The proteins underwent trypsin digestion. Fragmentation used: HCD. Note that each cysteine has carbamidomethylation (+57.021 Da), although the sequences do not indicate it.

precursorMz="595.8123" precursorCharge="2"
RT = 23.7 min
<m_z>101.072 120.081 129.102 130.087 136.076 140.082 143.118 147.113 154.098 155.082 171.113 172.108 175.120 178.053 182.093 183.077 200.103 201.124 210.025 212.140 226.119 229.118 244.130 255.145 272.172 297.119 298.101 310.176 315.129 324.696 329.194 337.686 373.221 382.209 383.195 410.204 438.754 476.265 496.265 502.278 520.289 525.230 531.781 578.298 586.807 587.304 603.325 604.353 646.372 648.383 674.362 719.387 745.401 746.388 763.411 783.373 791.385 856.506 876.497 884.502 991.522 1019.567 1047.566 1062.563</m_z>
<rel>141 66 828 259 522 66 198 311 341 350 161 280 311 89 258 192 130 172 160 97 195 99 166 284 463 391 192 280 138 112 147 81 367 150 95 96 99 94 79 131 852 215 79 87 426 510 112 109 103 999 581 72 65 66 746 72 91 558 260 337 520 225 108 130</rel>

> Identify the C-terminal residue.
R (arginine).

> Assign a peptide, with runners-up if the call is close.
QADLDKFTPR (confidence 0.99)

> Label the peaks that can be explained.
a1: 101.072
imm(F): 120.081
a2: 172.108
y1: 175.120
b2-H2O: 182.093
b2-NH3: 183.077
b2: 200.103
DL-CO internal: 201.124
DL internal: 229.118
DK internal: 244.130
y2-NH3: 255.145
y2: 272.172
b3-H2O: 297.119
b3-NH3: 298.101
b3: 315.129
y5^2+: 324.696
y3: 373.221
y6^2+: 382.209
b4-H2O: 410.204
y7^2+: 438.754
y8^2+: 496.265
y4-H2O: 502.278
y4: 520.289
b5-H2O: 525.230
y9^2+: 531.781
prec-H2O^2+: 586.807
prec-NH3^2+: 587.304
y5: 648.383
y6-H2O: 745.401
y6-NH3: 746.388
y6: 763.411
y7: 876.497
y8: 991.522
y9: 1062.563